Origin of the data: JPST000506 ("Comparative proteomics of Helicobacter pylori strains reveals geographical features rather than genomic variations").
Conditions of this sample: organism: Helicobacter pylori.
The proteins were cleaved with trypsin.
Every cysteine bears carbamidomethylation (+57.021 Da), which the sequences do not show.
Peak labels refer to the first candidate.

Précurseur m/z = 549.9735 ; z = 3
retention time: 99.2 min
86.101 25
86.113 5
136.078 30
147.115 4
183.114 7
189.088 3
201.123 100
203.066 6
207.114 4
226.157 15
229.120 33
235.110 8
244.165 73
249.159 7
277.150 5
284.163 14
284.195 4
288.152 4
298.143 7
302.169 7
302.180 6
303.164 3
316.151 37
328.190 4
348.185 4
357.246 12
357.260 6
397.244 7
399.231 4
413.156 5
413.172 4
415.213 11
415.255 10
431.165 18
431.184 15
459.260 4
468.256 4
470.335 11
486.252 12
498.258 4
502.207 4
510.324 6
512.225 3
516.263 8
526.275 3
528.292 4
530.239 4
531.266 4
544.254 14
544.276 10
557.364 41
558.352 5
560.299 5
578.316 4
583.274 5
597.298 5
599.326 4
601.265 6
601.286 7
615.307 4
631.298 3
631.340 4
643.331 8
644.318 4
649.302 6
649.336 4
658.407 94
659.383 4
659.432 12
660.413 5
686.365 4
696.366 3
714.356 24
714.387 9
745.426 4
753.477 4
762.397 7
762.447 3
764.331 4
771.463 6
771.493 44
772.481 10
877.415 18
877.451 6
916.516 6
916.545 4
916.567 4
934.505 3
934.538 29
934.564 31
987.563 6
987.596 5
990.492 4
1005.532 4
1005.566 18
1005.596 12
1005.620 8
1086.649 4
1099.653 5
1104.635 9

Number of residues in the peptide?
It contains 15 residues.

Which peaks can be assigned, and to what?
147.115: y1
244.165: y2
357.246: y3
470.335: y4
557.364: y5
658.407: y6
771.493: y7
934.564: y8
1005.596: y9
229.120: b2
316.151: b3
431.184: b4
544.254: b5
643.331: b6
714.356: b7
877.415: b8
226.157: y2-H2O
753.477: y7-H2O
916.545: y8-H2O
987.596: y9-H2O
1086.649: y10-H2O
298.143: b3-H2O
413.172: b4-H2O
696.366: b7-H2O
201.123: a2
288.152: a3
516.263: a5
189.088: int(TS)
203.066: int(SD)
284.195: int(IVA)
302.169: int(LTS)
415.255: int(LTSI)
136.078: immonium Y

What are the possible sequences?
- DLSDIVAYLTSILPK (confidence 99%)